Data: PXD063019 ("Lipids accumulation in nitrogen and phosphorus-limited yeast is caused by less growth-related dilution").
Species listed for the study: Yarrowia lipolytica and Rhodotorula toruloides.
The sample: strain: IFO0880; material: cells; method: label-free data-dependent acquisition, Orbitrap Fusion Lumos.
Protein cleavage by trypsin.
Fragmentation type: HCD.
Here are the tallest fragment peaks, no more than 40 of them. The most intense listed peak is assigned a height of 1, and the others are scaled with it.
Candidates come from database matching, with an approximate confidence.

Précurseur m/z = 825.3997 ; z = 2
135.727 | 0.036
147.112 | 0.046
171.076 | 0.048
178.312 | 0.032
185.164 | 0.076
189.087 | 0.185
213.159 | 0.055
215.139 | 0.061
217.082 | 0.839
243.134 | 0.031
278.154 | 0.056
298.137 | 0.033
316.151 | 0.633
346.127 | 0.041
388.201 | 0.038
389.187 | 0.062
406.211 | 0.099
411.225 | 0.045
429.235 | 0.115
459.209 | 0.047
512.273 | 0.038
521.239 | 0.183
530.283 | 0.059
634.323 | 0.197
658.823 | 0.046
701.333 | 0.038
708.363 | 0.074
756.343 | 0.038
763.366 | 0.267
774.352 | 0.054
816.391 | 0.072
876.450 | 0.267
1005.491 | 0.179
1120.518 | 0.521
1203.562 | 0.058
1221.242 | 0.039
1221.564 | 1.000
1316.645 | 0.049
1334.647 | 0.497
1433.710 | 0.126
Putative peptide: SEVLTDELELDQMK, firm, 99%
Modified residues: none
Precursor mass error: -1.0 ppm
Share of listed intensity explained: 97%
Backbone bonds with an ion: 12 of 13
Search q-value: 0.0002
Peak annotations: y10+ = 1221.564; b2+ = 217.082; b3+ = 316.151; y9+ = 1120.518; y11+ = 1334.647; y7+ = 876.450; y6+ = 763.366; y5+ = 634.323; a2+ = 189.087; y4+ = 521.239; y8+ = 1005.491; y12+ = 1433.710; b4+ = 429.235; y3+ = 406.211; internal VL-CO = 185.164; y12-H2O++ = 708.363; prec-H2O++ = 816.391; y3-NH3+ = 389.187; internal LT = 215.139; b5+ = 530.283; y10-H2O+ = 1203.562; y2+ = 278.154; internal VL = 213.159; b7+ = 774.352; y11-H2O+ = 1316.645; internal LTDE = 459.209; y11-H2O++ = 658.823; y1+ = 147.112; b4-H2O+ = 411.225; internal TDE = 346.127; y3-H2O+ = 388.201; b5-H2O+ = 512.273; b7-H2O+ = 756.343; b3-H2O+ = 298.137; internal EL = 243.134